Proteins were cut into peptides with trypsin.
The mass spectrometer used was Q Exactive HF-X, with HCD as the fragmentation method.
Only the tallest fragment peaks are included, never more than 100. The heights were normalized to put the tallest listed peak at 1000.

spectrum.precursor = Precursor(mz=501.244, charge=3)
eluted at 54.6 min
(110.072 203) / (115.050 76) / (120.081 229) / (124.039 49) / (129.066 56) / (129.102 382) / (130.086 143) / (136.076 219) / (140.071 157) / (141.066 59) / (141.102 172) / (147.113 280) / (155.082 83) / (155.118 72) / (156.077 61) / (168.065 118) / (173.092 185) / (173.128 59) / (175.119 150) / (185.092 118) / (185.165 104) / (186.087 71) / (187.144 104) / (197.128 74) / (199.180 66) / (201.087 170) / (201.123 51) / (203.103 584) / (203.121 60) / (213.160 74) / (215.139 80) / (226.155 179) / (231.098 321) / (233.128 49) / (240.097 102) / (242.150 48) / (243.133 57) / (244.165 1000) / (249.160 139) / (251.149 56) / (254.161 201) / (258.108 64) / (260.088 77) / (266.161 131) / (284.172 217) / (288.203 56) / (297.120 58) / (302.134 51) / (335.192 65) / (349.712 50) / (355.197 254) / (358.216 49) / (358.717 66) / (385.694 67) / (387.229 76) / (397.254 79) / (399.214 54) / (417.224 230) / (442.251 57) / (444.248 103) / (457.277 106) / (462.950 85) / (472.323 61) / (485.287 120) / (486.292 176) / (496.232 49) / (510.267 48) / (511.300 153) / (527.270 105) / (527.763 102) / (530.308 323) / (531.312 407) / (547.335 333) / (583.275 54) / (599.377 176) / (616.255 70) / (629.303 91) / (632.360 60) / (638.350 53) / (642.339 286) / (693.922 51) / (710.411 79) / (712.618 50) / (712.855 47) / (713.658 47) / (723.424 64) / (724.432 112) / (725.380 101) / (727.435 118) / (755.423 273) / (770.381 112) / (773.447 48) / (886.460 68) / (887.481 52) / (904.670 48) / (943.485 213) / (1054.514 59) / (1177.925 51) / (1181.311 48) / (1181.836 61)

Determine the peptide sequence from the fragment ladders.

Neutral mass 1500.710 Da (precursor m/z 501.244, 3+).

y ladder, starting at 19.018 for water plus a proton, read from the C-terminus:
y1 147.113: +128.095 = K
y2 284.172: +137.059 = H
y3 397.254: +113.082 = L/I
y4 511.300: +114.046 = N
y5 642.339: +131.039 = M
y6 755.423: +113.084 = L/I
y7 886.460: +131.037 = M
y8 943.485: +57.025 = G
From the last y ion up to MH+: 558.23 = an unresolved gap

b series, read from the N-terminus, beginning at a proton (1.007):
b2 231.098: +230.091 = possibly E + T, or M + V (order not shown)
b3 302.134: +71.036 = A
b(n) 616.255: +314.121 = possibly Q + W (order not shown)

Given the precursor mass, the b ion at 302.134 and the y ion at 943.485 break bonds that are 257.11 apart: possibly A + W, or E + Q (order not shown)

So far the sequence reads (230.091 Da)A(257.11 Da)GMLMNLHK, with masses in place of the unread parts. L = Leu or Ile.

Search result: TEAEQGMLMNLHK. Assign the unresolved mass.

230.091 Da is TE, whose residues add up to 230.090.
257.11 Da is EQ, whose residues add up to 257.101.
Total: 1500.706 Da calculated, 1500.710 Da from the precursor.

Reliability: confident
Interpreted peaks:
- immonium H, 110.07
- y1-H2O, 129.10
- y1-NH3, 130.09
- y1, 147.11
- a2, 203.10
- b2, 231.10
- y2-H2O, 266.16
- y2, 284.17
- b3, 302.13
- y3, 397.25
- int. MNLH, 496.23
- y4, 511.30
- y9-NH3(2+), 527.76
- b6, 616.26
- y5, 642.34
- y6, 755.42
- y7, 886.46
- y8, 943.49
- y9-NH3, 1054.51